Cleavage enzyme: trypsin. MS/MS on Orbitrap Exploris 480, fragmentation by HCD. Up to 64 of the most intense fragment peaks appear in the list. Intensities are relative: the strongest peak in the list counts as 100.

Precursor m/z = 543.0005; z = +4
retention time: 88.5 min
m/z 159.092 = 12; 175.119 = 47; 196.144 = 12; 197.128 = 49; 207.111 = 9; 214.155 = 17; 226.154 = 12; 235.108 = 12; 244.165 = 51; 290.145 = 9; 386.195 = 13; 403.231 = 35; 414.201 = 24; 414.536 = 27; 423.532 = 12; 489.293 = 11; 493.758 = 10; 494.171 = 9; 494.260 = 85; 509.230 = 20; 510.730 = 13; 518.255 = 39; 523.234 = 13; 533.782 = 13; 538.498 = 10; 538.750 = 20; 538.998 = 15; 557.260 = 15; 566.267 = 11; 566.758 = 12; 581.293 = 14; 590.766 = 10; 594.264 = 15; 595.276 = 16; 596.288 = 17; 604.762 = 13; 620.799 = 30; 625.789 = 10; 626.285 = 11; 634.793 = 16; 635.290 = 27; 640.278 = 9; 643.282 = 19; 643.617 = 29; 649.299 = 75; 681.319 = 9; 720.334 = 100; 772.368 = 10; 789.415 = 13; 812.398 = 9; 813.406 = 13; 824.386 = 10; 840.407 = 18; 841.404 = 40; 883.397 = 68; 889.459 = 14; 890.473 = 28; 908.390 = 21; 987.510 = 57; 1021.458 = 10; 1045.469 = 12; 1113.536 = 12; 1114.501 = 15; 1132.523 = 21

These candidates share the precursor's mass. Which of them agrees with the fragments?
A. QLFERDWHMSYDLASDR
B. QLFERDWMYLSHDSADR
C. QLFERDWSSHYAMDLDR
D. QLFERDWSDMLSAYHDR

C, that is, QLFERDWSSHYAMDLDR. Tally of matched b and y ions: 5 for A, 6 for B, 10 for C and 5 for D.

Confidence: 99%
Marked peaks: 159.092 (W immonium) | 175.119 (y1) | 207.111 (YA-CO internal) | 214.155 (a2) | 235.108 (YA internal) | 290.145 (y2) | 386.195 (b6-H2O++) | 403.231 (y3) | 510.730 (y8++) | 518.255 (b4) | 523.234 (b8-NH3++) | 538.498 (parent-H2O++++) | 538.750 (parent-NH3++++) | 538.998 (parent-NH3++++ iso1) | 566.267 (b9-H2O++) | 566.758 (b9-NH3++) | 594.264 (y14+++) | 634.793 (b10-H2O++) | 635.290 (b10-NH3++) | 643.282 (y15+++) | 643.617 (y15+++ iso1) | 649.299 (y5) | 720.334 (y6) | 772.368 (b6-NH3) | 883.397 (y7) | 1045.469 (b8-NH3) | 1132.523 (b9-NH3)